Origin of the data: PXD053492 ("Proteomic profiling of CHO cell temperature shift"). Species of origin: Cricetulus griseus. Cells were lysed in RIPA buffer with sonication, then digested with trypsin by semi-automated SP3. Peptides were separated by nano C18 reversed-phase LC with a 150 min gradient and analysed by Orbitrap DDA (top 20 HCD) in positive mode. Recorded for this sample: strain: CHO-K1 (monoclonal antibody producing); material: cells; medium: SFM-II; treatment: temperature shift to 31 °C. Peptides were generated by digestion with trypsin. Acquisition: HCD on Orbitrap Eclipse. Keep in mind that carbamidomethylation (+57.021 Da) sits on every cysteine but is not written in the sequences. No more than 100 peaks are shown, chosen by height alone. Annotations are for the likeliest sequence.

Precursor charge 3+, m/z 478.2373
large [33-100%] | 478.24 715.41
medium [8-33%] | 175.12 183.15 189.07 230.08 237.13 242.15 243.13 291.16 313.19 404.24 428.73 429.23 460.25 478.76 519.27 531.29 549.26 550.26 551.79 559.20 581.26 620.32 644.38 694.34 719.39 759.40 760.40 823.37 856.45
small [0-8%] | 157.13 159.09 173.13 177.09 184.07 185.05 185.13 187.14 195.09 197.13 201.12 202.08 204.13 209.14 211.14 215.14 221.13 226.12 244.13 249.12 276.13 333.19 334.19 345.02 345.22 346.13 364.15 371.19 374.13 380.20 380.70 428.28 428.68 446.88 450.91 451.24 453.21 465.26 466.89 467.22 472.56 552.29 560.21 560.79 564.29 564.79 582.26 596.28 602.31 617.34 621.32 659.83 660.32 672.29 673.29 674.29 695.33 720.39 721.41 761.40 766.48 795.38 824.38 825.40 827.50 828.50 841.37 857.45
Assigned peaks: 202.08 (a2+); 204.13 (y2+); 230.08 (b2+); 291.16 (y3+); 364.15 (int(DTF)); 404.24 (y4+); 428.73 (y8++); 429.23 (int(VTDL)); 472.56 (precursor-NH3+++); 519.27 (y5+); 551.79 (y10++); 552.29 (y10++ M+1); 602.31 (y11++); 620.32 (y6+); 621.32 (y6+ M+1); 659.83 (y12++); 719.39 (y7+); 720.39 (y7+ M+1); 795.38 (b7-H2O+); 856.45 (y8+); 857.45 (y8+ M+1)
Peptide candidates: {"NDTFVHVTDLSGK": "99%"}
Calculated mass: 1431.6994 Da
Matched intensity: 22%
Cleavages seen: 10 of 12
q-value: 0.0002
Precursor neutral mass: 1431.690 Da
Peptide ends: one end was not made by the enzyme
Residues the ladder does not order: F4-V5, G12-K13